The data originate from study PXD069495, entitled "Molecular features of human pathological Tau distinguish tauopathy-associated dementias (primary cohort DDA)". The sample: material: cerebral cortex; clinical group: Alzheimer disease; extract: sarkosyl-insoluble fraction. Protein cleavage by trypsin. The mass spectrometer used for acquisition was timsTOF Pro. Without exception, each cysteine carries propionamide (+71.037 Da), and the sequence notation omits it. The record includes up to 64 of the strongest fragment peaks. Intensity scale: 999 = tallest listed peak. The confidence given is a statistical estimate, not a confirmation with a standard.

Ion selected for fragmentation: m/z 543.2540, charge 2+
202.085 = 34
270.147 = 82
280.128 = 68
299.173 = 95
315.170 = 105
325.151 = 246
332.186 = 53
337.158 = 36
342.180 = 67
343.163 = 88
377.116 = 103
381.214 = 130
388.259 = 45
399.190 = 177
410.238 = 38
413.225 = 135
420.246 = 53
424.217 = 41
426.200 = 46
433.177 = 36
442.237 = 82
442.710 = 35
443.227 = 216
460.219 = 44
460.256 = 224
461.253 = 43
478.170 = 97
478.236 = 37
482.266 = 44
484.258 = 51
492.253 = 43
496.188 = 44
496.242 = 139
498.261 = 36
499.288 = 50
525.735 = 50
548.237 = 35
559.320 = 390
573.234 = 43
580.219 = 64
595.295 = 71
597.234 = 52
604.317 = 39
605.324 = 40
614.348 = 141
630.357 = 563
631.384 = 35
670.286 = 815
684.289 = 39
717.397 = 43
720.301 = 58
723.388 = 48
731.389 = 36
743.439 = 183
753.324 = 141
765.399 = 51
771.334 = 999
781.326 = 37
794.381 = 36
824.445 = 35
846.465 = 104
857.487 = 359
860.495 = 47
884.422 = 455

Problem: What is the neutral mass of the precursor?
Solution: 1084.493 Da [(m/z − 1.00728) × 2].

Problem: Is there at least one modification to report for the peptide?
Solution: No, none.

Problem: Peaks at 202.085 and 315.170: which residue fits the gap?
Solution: The spacing of 113.085 matches leucine or isoleucine (L/I), whose residue mass is 113.084.

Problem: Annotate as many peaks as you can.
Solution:
- 202.085: b2
- 315.170: b3
- 377.116: int(CDS)
- 381.214: y3
- 399.190: b4-17
- 442.710: y7(2+)
- 478.236: y4-18
- 496.242: y4
- 573.234: b5-17
- 670.286: y5
- 753.324: y6-18
- 771.334: y6
- 884.422: y7

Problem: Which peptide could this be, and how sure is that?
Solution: SNITCDSFK
Probability: 99%

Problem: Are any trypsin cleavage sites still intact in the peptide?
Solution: Zero.

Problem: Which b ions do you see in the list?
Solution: b2 and b3.

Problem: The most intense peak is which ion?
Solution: The ion y6 accounts for m/z 771.334: the last 6 residues (TCDSFK), charge 1+.